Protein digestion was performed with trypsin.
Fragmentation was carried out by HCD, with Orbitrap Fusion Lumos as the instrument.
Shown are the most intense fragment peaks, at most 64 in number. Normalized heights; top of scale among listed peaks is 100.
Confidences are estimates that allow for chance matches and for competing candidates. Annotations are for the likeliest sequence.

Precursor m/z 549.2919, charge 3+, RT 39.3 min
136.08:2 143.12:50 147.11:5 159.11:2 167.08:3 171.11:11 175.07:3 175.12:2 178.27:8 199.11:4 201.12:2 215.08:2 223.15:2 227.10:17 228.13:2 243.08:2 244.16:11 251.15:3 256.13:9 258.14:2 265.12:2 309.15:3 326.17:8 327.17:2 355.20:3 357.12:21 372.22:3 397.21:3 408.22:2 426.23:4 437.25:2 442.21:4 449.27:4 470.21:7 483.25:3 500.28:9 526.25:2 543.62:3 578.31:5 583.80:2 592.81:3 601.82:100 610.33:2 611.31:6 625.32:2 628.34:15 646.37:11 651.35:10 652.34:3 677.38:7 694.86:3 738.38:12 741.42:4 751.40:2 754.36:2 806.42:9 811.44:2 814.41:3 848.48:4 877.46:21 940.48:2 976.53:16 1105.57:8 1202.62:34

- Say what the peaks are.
  601.82 -> y11(2+); 143.12 -> a2; 1202.62 -> y11; 877.46 -> y8; 227.10 -> internal PE; 976.53 -> y9; 738.38 -> y14(2+); 171.11 -> b2; 651.35 -> y12(2+); 806.42 -> y7; 1105.57 -> y10; 326.17 -> internal VPE; 677.38 -> y6; 578.31 -> y5; 147.11 -> y1; 449.27 -> y4; 426.23 -> b5-H2O; 199.11 -> internal PE-CO; 397.21 -> internal PEVA; 175.07 -> internal SS; 694.86 -> y13(2+); 592.81 -> y11-H2O(2+); 751.40 -> b8-H2O; 526.25 -> internal PEVAE; 327.17 -> b4-H2O; 258.14 -> b3; 201.12 -> internal LS; 625.32 -> internal PEVAEV

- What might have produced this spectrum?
  GLSSVPEVAEVESSKK
Match confidence: confident, 99%